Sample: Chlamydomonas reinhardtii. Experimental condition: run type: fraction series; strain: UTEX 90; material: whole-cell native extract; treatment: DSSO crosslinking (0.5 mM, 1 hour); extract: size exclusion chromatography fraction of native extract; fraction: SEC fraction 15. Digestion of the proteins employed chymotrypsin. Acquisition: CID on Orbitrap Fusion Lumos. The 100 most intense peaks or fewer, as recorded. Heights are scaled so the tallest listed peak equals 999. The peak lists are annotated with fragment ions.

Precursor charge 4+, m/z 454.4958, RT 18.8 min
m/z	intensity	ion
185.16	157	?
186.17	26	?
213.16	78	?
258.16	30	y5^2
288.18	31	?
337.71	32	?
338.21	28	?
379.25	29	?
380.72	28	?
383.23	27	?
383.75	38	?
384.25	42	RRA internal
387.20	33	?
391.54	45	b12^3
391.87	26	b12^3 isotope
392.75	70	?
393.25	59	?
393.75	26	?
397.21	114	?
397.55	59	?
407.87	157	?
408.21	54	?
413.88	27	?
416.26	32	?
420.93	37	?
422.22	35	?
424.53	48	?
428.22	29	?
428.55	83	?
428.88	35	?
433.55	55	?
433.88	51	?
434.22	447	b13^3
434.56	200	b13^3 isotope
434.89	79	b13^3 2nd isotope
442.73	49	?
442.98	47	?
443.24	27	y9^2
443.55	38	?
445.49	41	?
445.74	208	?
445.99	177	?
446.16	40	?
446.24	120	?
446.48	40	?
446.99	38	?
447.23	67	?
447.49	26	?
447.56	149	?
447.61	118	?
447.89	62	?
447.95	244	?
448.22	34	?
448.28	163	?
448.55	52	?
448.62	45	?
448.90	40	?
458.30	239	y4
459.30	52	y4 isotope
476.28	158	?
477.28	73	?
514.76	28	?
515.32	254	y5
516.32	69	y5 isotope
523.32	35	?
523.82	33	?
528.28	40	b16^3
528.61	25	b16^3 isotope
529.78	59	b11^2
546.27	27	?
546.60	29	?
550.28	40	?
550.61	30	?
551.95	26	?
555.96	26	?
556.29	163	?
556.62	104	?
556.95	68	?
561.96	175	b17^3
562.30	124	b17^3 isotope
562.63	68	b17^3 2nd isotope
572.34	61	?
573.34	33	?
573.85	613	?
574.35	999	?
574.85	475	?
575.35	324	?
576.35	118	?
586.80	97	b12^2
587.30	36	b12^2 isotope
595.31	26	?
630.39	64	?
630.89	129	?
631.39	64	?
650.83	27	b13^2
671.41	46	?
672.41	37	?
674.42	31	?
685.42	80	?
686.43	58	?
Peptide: MSIRRAGSAGANQGPKTL
Certainty: fairly confident
Elemental formula: C74H131N27O24S | Calculated mass: 1813.9581 Da | Mass error: -2.2 ppm | Explained intensity: 23% | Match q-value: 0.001 | Protein: Coatomer subunit alpha (CHLRE_13g565850v5, A0A2K3CZA0) | Residues: 355-372 | Organism: Chlamydomonas reinhardtii | Neutral mass: 1813.954 Da | Residues whose order the peaks leave open: M1-A9, G10-A11, P15-K16